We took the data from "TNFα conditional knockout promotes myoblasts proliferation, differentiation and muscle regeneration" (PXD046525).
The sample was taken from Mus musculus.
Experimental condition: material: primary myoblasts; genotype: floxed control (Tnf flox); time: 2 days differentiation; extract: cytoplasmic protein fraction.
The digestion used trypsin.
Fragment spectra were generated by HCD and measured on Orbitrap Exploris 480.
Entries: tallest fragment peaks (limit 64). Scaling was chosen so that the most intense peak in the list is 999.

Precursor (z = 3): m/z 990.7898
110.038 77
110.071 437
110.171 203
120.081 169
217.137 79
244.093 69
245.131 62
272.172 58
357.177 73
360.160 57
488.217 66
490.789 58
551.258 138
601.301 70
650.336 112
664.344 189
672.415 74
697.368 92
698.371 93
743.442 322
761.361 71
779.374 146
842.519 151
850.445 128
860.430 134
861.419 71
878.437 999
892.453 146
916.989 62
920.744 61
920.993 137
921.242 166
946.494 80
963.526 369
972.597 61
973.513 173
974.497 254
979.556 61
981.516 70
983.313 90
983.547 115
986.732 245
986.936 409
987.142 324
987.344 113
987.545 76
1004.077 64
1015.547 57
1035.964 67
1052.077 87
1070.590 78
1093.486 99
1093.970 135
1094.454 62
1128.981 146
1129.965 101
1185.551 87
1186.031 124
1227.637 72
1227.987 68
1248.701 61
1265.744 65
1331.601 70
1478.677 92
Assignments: y5 (650.336), y11 (1331.601), y12 +F (1478.677), y17^2 (1035.964), y18^2 +N(deam) (1093.486), y19^2 +A (1128.981), y20^2 +L (1185.551), b2 +ML (245.131), b3 +D (360.160), b4 +Q (488.217), b5 +L (601.301), b6-NH3 (697.368), a2 (217.137), immonium H (110.071), immonium F (120.081)
Peptide matches:
1. MLDQLLAN(deam)GC(cam)FDIFTAEENHPFC(cam)VK, probability 90%
Modified residues: deamidation on N8, carbamidomethylation on C10 and carbamidomethylation on C23
Chemical formula: C131H196N32O41S3
Calculated monoisotopic mass: 2969.3398 Da
Backbone bonds with an ion: 10 of 24
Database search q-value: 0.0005
Source protein: Tubulin-specific chaperone D (Tbcd, Q8BYA0)
Location: 1049-1073
Organism: Mus musculus
Measured neutral mass: 2969.348 Da
Order taken from the database: M1-L2, G9-I13, T15-H20, P21-K25